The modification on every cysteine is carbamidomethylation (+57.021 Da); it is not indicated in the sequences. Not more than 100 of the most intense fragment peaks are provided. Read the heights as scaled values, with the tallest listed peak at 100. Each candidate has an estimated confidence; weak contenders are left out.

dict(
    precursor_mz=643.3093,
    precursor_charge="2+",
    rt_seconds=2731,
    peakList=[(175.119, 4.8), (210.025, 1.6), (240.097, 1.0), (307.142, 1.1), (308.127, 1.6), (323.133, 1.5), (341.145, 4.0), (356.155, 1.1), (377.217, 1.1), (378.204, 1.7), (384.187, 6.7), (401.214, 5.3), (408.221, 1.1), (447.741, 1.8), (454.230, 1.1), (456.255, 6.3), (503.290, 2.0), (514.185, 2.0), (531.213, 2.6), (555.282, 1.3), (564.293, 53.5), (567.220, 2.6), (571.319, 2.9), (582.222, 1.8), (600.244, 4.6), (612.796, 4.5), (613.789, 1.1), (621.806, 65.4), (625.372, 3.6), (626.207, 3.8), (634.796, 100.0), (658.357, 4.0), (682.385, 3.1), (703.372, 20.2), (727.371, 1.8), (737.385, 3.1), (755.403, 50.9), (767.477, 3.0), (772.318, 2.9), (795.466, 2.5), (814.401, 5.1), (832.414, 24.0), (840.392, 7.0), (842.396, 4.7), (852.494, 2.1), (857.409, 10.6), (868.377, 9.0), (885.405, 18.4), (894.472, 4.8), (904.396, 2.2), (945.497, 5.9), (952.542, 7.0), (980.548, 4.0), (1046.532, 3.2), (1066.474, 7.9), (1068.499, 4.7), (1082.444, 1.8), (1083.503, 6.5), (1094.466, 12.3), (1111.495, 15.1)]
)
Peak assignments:
y1 +R: 175.12
y3 +PE: 401.21
y5 +GI: 571.32
y7 +PS: 755.40
y7^2+: 378.20
y8^2+ +R: 456.26
y10^2+ +SE: 564.29
b4: 531.21
b7 +PSG: 772.32
b8 +I: 885.41
b10 +PE: 1111.50
y3-17: 384.19
y8-17: 894.47
y8-17^2+: 447.74
y10-18^2+: 555.28
b4-17: 514.19
b8-17: 868.38
b10-17: 1094.47
a8: 857.41
a10: 1083.50
precursor-17^2+: 634.80
Matches:
1. (+43.01)-DSERPSGIPER, 75%

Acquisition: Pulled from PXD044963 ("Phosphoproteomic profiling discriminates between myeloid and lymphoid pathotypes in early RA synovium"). The biological material was derived from Homo sapiens. Sample conditions: material: synovial tissue biopsy; clinical group: rheumatoid arthritis, myeloid pathotype; treatment: none (treatment-naive); extract: total proteome. Digestion of the proteins employed trypsin. The peptides were measured on Q Exactive.